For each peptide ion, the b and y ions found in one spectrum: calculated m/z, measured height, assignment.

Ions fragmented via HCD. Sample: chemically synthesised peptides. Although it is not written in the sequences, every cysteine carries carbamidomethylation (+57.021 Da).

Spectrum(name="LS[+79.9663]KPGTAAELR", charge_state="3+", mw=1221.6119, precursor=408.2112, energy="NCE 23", peaks={175.119: (11, "y1"), 209.126: (2, "y3++"), 244.645: (14, "y4++"), 280.164: (10, "y5++"), 281.090: (6, "b2"), 288.203: (64, "y2"), 330.687: (4, "y6++"), 332.657: (5, "b6++"), 368.175: (12, "b7++"), 403.694: (4, "b8++"), 417.246: (56, "y3"), 468.215: (3, "b9++"), 471.772: (22, "y9++"), 488.283: (100, "y4"), 555.271: (57, "y10++"), 559.320: (49, "y5"), 563.259: (2, "b5"), 660.367: (7, "y6"), 717.389: (15, "y7"), 814.442: (75, "y8")})

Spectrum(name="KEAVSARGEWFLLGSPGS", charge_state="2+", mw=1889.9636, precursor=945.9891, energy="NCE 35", peaks={163.071: (2, "y2"), 258.145: (5, "b2"), 260.124: (100, "y3"), 329.182: (2, "b3"), 347.156: (12, "y4"), 428.250: (3, "b4"), 515.282: (1, "b5"), 517.262: (2, "y6"), 557.786: (5, "b10++"), 586.320: (1, "b6"), 630.346: (1, "y7"), 631.320: (15, "b11++"), 687.862: (13, "b12++"), 742.421: (3, "b7"), 744.404: (3, "b13++"), 772.915: (2, "b14++"), 816.431: (2, "b15++"), 928.485: (7, "b9"), 1114.564: (4, "b10"), 1261.632: (6, "b11"), 1374.716: (4, "b12"), 1376.696: (1, "y13"), 1487.801: (2, "b13")})

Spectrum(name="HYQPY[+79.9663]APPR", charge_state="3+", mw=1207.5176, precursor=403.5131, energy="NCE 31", peaks={175.119: (56, "y1"), 185.116: (23, "y3++"), 272.172: (43, "y2"), 301.130: (45, "b2"), 369.224: (100, "y3"), 390.676: (48, "y6++"), 429.188: (77, "b3"), 440.262: (82, "y4"), 526.241: (10, "b4"), 683.291: (21, "y5"), 769.271: (10, "b5"), 780.344: (1, "y6")})

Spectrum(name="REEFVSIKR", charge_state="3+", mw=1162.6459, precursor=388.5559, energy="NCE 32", peaks={175.119: (40, "y1"), 208.653: (3, "y3++"), 252.169: (15, "y4++"), 286.151: (12, "b2"), 301.703: (2, "y5++"), 303.214: (28, "y2"), 415.194: (100, "b3"), 416.298: (21, "y3"), 503.330: (96, "y4"), 562.262: (68, "b4"), 602.398: (9, "y5"), 661.330: (6, "b5"), 748.362: (3, "b6")})